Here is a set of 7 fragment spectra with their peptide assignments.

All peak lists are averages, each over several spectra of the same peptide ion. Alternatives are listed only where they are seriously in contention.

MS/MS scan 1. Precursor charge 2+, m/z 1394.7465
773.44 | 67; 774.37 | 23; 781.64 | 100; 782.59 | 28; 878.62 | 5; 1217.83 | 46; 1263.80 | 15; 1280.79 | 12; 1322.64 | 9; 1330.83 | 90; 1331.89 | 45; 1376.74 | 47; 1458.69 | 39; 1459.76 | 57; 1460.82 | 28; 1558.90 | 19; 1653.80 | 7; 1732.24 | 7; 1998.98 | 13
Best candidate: [iTRAQ8plex]-NPQEPSC[Carbamidomethyl]LVELTGYDLIGLPLR [strong, 90%]
Explained intensity: 86%
Backbone bonds with an ion: 6 of 21
Protein: Leucine--tRNA ligase, cytoplasmic (At1g09620, F4I116)
Location: 346-367
Taxon: Arabidopsis thaliana
Annotated peaks: b4 773.44 | b4 isotope 774.37 | y7 781.64 | y7 isotope 782.59 | y8-H2O 878.62 | y11 1217.83 | y12 1330.83 | y12 isotope 1331.89 | b10 1458.69 | y13 1459.76 | y13 isotope 1460.82 | y14 1558.90 | y15-H2O 1653.80 | y18-NH3 1998.98

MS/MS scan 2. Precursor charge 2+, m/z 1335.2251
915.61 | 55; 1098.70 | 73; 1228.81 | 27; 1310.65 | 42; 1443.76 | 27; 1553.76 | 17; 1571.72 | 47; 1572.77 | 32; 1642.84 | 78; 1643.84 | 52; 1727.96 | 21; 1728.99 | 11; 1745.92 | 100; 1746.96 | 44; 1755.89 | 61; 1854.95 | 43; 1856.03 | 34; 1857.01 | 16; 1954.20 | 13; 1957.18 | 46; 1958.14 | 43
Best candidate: [iTRAQ8plex]-VAQLVVLAEDC[Carbamidomethyl]NQPDYVK[iTRAQ8plex] [strong, 90%]
Explained intensity: 60%
Backbone bonds with an ion: 5 of 17
Protein: Small ribosomal subunit protein eS12z (RPS12A, Q9S9P1)
Location: 59-76
Taxon: Arabidopsis thaliana
Annotated peaks: b8 1098.70 | y8-NH3 1310.65 | y10-H2O 1553.76 | y10 1571.72 | y10 isotope 1572.77 | y11 1642.84 | y11 isotope 1643.84 | b13-NH3 1727.96 | b13-NH3 isotope 1728.99 | y12 1755.89 | y13 1854.95 | y13 isotope 1856.03 | y14 1954.20

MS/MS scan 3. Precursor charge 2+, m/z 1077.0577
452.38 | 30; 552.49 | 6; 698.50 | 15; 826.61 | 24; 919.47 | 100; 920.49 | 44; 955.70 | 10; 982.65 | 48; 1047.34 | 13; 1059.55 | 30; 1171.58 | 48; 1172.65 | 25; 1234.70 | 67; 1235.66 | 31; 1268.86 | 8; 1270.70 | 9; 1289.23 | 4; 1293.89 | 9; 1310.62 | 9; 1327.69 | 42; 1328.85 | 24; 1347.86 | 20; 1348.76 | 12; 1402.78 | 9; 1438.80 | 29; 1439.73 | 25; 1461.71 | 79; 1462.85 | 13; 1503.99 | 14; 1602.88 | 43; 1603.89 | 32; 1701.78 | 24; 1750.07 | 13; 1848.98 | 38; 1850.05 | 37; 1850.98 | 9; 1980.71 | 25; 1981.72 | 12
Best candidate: [iTRAQ8plex]-FVFQGVHDIFQGSPDR [very strong, 99%]
Explained intensity: 69%
Backbone bonds with an ion: 8 of 15
Annotated peaks: b1 452.38 | b3 698.50 | b4 826.61 | y8 919.47 | y8 isotope 920.49 | b6 982.65 | y10 1171.58 | y10 isotope 1172.65 | b8 1234.70 | b8 isotope 1235.66 | y11 1270.70 | y12-NH3 1310.62 | y12 1327.69 | y12 isotope 1328.85 | b9 1347.86 | b9 isotope 1348.76 | y13-NH3 1438.80 | y13-NH3 isotope 1439.73 | y14 1602.88 | y14 isotope 1603.89 | y15 1701.78 | b13-NH3 1750.07

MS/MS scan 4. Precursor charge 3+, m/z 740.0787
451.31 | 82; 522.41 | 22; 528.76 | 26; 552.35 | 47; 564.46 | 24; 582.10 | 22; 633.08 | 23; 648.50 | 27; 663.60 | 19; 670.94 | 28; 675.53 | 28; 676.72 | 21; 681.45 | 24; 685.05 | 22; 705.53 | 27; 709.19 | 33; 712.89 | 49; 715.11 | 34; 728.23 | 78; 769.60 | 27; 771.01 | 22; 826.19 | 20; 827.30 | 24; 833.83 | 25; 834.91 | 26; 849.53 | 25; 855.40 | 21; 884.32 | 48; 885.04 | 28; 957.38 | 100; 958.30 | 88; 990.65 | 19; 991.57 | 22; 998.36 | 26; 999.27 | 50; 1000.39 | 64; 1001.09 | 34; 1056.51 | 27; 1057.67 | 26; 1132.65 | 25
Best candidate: [iTRAQ8plex]-LVNLDSWYELETK[iTRAQ8plex] [strong, 90%]
Explained intensity: 26%
Backbone bonds with an ion: 6 of 12
Annotated peaks: y1 451.31 | y2 552.35 | b8++ 648.50 | y3 681.45 | b9++ 712.89 | b10++ 769.60 | b11++ 833.83 | b12++ 884.32 | b7 1132.65

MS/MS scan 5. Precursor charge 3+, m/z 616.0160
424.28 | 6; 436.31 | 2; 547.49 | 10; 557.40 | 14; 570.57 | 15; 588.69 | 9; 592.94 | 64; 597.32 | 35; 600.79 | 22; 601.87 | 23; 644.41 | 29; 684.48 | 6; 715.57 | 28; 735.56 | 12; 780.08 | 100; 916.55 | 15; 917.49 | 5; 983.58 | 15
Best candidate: [iTRAQ8plex]-ADVIAAANTAADVALR [strong, 90%]
Explained intensity: 74%
Backbone bonds with an ion: 4 of 15
Protein: ERBB-3 BINDING PROTEIN 1 (EBP1, Q96327)
Location: 139-154
Taxon: Arabidopsis thaliana
Annotated peaks: b9-H2O++ 557.40 | b10-H2O++ 592.94 | b10++ 601.87 | y6 644.41 | y7 715.57 | b13-H2O++ 735.56 | b14++ 780.08 | b7 916.55 | b7 isotope 917.49 | y10-H2O 983.58

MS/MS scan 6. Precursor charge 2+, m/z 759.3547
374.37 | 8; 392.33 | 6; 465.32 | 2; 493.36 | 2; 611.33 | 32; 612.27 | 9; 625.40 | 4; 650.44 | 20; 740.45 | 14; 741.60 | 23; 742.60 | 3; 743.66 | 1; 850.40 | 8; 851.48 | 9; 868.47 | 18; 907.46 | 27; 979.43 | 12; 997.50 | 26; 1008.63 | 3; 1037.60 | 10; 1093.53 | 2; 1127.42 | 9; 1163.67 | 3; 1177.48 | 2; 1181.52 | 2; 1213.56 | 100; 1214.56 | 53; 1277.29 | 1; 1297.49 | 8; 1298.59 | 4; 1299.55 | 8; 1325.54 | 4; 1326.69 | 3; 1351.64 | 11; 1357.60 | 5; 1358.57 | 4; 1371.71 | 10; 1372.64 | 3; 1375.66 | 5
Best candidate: [iTRAQ8plex]-SEEQEEGSYR [very strong, 99%]
Explained intensity: 41%
Backbone bonds with an ion: 6 of 9
Protein: Uncharacterized protein At5g39570 (At5g39570, Q9FKA5)
Taxon: Arabidopsis thaliana
Annotated peaks: b1 392.33 | y4-NH3 465.32 | a2 493.36 | y5 611.33 | y5 isotope 612.27 | b3 650.44 | y6 740.45 | y7-H2O 850.40 | y7-NH3 851.48 | y7 868.47 | b5 907.46 | y8-H2O 979.43 | y8 997.50 | a6 1008.63 | b7 1093.53 | b8-NH3 1163.67 | b9-H2O 1325.54

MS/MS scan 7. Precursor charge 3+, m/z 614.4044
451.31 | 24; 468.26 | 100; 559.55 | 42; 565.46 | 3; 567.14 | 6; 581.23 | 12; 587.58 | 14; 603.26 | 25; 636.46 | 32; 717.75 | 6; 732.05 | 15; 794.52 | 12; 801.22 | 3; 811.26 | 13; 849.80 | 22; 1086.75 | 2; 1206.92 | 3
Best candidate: [iTRAQ8plex]-K[iTRAQ8plex]VVISAPSK[iTRAQ8plex] [strong, 90%]
Explained intensity: 51%
Backbone bonds with an ion: 3 of 8
Annotated peaks: y1 451.31 | b3++ 468.26 | b5-H2O++ 559.55 | y8-H2O 1086.75 | b6 1206.92

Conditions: The sample originates from Arabidopsis thaliana. Precursors were fragmented using CID. Fragment masses are of low resolution, good to about 0.5 m/z.